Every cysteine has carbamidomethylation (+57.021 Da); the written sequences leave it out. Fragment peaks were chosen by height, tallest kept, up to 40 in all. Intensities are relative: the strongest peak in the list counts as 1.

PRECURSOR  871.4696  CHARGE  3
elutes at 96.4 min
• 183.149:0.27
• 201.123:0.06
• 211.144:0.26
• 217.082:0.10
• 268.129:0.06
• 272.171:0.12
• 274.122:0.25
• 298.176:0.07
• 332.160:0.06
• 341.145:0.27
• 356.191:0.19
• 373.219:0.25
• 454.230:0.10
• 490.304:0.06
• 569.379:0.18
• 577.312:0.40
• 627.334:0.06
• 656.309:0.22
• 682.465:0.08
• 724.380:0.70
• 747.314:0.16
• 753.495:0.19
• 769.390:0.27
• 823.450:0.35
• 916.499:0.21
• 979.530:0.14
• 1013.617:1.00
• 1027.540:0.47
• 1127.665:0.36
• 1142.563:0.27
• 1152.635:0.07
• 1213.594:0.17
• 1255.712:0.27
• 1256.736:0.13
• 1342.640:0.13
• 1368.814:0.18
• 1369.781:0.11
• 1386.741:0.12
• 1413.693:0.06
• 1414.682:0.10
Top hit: ICWSEAPTSIVIQNPYAIALLPR
ID confidence: very likely
PTMs: only the fixed ones | Formula: C120H190N30O33S | Theoretical neutral mass: 2611.3832 Da | Precursor mass error: +1.4 ppm | Bonds covered: 10 of 22 | Measured neutral mass: 2611.387 Da | Order taken from the database: I1-C2, W3-A6, P7-V11, P15-Y16, A19-L21, P22-R23
Interpreted peaks: {"272.171": "y2", "569.379": "y5", "682.465": "y6", "753.495": "y7", "1013.617": "y9", "1127.665": "y10", "1255.712": "y11", "1368.814": "y12", "274.122": "b2", "747.314": "b6", "332.160": "PYA internal", "356.191": "IQN internal"}

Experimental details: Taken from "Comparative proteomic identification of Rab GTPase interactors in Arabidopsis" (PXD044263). Species sampled: Arabidopsis thaliana. Enzyme used for proteolysis: trypsin. The experiment used Q Exactive as its mass spectrometer.